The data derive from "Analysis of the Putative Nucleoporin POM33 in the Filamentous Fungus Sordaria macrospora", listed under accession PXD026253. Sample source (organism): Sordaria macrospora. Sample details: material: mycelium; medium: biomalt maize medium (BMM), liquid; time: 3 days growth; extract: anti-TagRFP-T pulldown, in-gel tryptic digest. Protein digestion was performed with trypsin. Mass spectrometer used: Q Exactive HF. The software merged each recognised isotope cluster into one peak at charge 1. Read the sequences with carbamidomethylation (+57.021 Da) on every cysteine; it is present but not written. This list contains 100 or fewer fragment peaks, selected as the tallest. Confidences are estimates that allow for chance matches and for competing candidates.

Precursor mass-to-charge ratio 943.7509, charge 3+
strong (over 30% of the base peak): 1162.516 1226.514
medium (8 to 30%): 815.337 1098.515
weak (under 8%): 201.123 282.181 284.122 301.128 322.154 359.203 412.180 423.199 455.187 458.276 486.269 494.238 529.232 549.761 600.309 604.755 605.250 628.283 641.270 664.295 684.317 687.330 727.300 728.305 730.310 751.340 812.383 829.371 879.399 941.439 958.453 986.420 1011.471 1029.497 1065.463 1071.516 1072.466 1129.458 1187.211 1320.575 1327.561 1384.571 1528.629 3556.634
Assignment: ISVWNTGAEAGSGAGSGTPGEQSSM[+15.9949]ATM[+15.9949]R
Probability: 0.99
Also possible: nothing close
Molecular formula: C113H181N35O46S2
Matched intensity: 86%
Source protein: Band 7 domain-containing protein (SMACR_07504, A0A8S8ZGI3)
Position in protein: 491-519
Protein's organism: Sordaria macrospora
Fragment ions: y2 322.15, y3 423.20, y4 494.24, y5 641.27, y6 728.31, y7 815.34, y10 1129.46, y11 1226.51, y12 1327.56, y13 1384.57, y15 1528.63, b2 201.12, b4 486.27, b5 600.31, b9 958.45, b10 1029.50, y3-CH4SO 359.20, y7-CH4SO 751.34, y8-CH4SO 879.40, y10-CH4SO 1065.46, y11-CH4SO 1162.52, y11-H2O^2 604.76, y11-NH3^2 605.25, y13-CH4SO 1320.58, y14-H2O^2 727.30, b3-H2O 282.18, b8-NH3 812.38, b9-NH3 941.44, a4 458.28, int(PGE) 284.12, int(WN) 301.13, int(PGEQ) 412.18